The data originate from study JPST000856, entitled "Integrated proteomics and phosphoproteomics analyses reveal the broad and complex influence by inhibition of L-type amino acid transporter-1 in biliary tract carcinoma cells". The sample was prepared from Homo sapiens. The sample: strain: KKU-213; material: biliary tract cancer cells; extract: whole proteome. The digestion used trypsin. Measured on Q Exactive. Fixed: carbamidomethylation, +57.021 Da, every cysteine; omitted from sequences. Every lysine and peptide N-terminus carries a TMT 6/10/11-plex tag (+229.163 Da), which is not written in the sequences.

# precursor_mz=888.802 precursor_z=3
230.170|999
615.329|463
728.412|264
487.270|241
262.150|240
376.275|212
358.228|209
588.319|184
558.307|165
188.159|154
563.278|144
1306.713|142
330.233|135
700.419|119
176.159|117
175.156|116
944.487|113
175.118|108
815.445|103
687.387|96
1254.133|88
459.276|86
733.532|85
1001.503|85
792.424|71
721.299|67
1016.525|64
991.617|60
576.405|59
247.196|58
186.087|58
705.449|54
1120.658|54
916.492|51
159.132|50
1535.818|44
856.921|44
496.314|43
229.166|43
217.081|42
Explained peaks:
- 376.275: y1 +K
- 733.532: y2 +K
- 991.617: y4 +EE
- 496.314: y4++
- 1120.658: y5 +E
- 1306.713: y7 +GE
- 1535.818: y10 +GTA
- 358.228: b1 +Q
- 487.270: b2 +E
- 558.307: b3 +A
- 615.329: b4 +G
- 728.412: b5 +I
- 815.445: b6 +S
- 944.487: b7 +E
- 1001.503: b8 +G
- 1016.525: y15-H2O++
- 330.233: a1
- 459.276: a2
- 700.419: a5
- 916.492: a7
- 186.087: int. GQ
- 217.081: int. SE
- 230.170: intact tag
Possible sequences:
1. QEAGISEGQGTAGEEEEKK	very high, 99%
Mods: only the fixed ones | Chemical formula: C103[13C]12H189N26[15N]3O42 | Calculated monoisotopic mass: 2663.3859 Da | Intensity explained: 69% | Backbone bonds with an ion: 14 of 18 | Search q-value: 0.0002 | Observed mass: 2663.384 Da | Order not shown by the fragments: G10-A12, G13-E14